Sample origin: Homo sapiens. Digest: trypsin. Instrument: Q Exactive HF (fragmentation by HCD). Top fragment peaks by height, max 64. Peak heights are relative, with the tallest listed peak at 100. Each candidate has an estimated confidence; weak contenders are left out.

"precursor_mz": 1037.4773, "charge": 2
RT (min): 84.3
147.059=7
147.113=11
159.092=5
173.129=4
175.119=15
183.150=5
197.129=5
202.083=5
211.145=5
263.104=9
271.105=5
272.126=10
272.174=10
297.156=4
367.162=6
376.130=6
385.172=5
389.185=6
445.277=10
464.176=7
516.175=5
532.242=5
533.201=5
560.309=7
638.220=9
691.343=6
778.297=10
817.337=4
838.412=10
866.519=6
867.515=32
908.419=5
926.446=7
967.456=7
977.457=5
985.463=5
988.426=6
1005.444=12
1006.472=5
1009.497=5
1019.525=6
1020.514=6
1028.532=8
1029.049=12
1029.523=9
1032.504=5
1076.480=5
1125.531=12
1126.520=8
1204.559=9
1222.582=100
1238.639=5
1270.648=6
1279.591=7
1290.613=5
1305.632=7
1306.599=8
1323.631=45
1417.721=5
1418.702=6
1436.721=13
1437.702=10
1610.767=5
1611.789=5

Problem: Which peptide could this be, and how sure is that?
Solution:
1. FDSNC[+71.0371]ITPGTEFMDNLAK (prob. 90%)

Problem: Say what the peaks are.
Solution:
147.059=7 ?
147.113=11 y(1)
159.092=5 ?
173.129=4 ?
175.119=15 ?
183.150=5 ?
197.129=5 ?
202.083=5 internal SN
211.145=5 ?
263.104=9 b(2)
271.105=5 ?
272.126=10 ?
272.174=10 ?
297.156=4 ?
367.162=6 ?
376.130=6 internal SNC[+71.0371]
385.172=5 internal PGTE
389.185=6 internal C[+71.0371]IT
445.277=10 y(4)
464.176=7 b(4)
516.175=5 ?
532.242=5 internal PGTEF
533.201=5 ?
560.309=7 y(5)
638.220=9 b(5)
691.343=6 y(6)
778.297=10 ?
817.337=4 ?
838.412=10 y(7)
866.519=6 ?
867.515=32 ?
908.419=5 ?
926.446=7 ?
967.456=7 y(8)
977.457=5 ?
985.463=5 ?
988.426=6 b(9)-H2O
1005.444=12 ?
1006.472=5 ?
1009.497=5 ?
1019.525=6 ?
1020.514=6 ?
1028.532=8 ?
1029.049=12 ?
1029.523=9 ?
1032.504=5 ?
1076.480=5 ?
1125.531=12 y(10)
1126.520=8 ?
1204.559=9 y(11)-H2O
1222.582=100 y(11)
1238.639=5 ?
1270.648=6 ?
1279.591=7 ?
1290.613=5 ?
1305.632=7 y(12)-H2O
1306.599=8 y(12)-NH3
1323.631=45 y(12)
1417.721=5 ?
1418.702=6 y(13)-H2O
1436.721=13 y(13)
1437.702=10 ?
1610.767=5 y(14)
1611.789=5 ?